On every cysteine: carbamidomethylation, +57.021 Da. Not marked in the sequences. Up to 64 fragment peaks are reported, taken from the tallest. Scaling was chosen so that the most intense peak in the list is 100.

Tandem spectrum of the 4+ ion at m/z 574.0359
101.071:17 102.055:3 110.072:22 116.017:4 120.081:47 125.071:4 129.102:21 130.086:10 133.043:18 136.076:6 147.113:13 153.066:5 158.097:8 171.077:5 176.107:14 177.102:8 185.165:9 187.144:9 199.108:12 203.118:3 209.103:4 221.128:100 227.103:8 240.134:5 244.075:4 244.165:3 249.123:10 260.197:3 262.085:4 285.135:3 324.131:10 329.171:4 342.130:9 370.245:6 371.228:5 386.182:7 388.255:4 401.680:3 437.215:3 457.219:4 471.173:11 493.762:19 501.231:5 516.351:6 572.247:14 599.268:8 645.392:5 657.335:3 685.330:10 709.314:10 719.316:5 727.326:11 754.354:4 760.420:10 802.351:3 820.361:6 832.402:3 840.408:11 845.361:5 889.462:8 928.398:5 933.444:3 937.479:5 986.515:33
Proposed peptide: TFTFHADICTLPEDEKQIK
Certainty: almost certain
Chemical formula: C102H157N25O33S
Error: +2.1 ppm
Matched intensity: 75%
Backbone bonds with an ion: 11 of 18
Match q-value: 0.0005
Source protein: Albumin (ALB, P35747)
Location: 529-547
Precursor neutral mass: 2292.114 Da
Stretches of unproven order: T1-F2, T3-D7, C9-L11
Ions assigned:
a2 221.128
imm(F) 120.081
y8 986.515
imm(H) 110.072
y1-H2O 129.102
y8++ 493.762
imm(C(cam)) 133.043
imm(Q) 101.071
y1 147.113
int. PE-CO 199.108
int. PEDEKQ 727.326
int. PEDE 471.173
int. HAD 324.131
b2 249.123
y6 760.420
y1-NH3 130.086
int. PED 342.130
int. PEDEK 599.268
int. PE 227.103
y7 889.462
int. TFH 386.182
y4 516.351
b7 820.361
y3-H2O 370.245
y5 645.392
int. DEKQ 501.231
y3-NH3 371.228
int. HA 209.103
int. CT-H2O 244.075
int. TFHA 457.219
y3 388.255
int. CT 262.085
y2 260.197
b8 933.444
b7-H2O++ 401.680
int. FH 285.135
imm(E) 102.055
int. HADI 437.215
b7-H2O 802.351

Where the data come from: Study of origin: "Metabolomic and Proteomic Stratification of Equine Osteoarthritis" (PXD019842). This one is from Equus caballus. The sample: material: synovial fluid; extract: native (no depletion). Peptides were generated by digestion with trypsin. The peptides were measured on Q Exactive.